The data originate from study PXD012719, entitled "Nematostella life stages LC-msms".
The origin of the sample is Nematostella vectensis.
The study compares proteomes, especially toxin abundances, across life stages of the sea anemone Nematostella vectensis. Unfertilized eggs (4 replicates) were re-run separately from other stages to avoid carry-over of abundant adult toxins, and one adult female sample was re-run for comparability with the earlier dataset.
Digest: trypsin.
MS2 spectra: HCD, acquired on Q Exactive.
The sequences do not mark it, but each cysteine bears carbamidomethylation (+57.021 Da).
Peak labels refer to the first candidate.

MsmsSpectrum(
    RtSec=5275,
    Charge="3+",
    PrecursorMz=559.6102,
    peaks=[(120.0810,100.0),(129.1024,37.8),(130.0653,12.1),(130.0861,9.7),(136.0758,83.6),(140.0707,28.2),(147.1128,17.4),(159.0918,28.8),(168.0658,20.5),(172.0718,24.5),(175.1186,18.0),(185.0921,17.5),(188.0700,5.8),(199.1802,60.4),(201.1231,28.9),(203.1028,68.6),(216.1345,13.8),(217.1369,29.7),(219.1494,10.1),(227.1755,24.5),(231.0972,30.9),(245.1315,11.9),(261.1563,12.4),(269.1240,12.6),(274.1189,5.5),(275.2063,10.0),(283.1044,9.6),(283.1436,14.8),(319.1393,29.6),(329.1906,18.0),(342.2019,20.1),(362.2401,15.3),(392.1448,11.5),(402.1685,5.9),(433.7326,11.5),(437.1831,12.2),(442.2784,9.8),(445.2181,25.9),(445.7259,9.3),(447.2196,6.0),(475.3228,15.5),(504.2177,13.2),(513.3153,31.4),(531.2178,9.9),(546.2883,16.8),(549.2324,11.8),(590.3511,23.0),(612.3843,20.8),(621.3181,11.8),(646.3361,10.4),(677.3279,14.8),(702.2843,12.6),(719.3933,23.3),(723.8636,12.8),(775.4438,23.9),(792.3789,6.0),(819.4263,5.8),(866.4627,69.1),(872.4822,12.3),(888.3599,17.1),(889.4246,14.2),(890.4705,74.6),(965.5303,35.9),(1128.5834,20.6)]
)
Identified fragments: 147.1128 -> y(1) | 275.2063 -> y(2) | 362.2401 -> y(3) | 475.3228 -> y(4) | 590.3511 -> y(5) | 719.3933 -> y(6) | 866.4627 -> y(7) | 433.7326 -> y(7)^2 | 965.5303 -> y(8) | 1128.5834 -> y(9) | 723.8636 -> y(12)^2 | 231.0972 -> b(2) | 549.2324 -> b(5) | 129.1024 -> y(1)-H2O | 130.0861 -> y(1)-NH3 | 531.2178 -> b(5)-H2O | 203.1028 -> a(2) | 172.0718 -> internal GN | 201.1231 -> internal LS | 216.1345 -> internal SK | 319.1393 -> internal GNF | 392.1448 -> internal FED | 120.0810 -> immonium F | 136.0758 -> immonium Y
Match: TEGNFYVFEDLSKK
ID confidence: 99%
Mods: none
Chemical formula: C77H113N17O25
Theoretical neutral mass: 1675.8094 Da
Precursor mass error: -0.3 ppm
Bonds covered: 10 of 13
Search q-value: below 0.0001
Source protein: 26S proteasome non-ATPase regulatory subunit 8 (NEMVEDRAFT_v1g190193, A7SIL7)
Position in protein: 228-241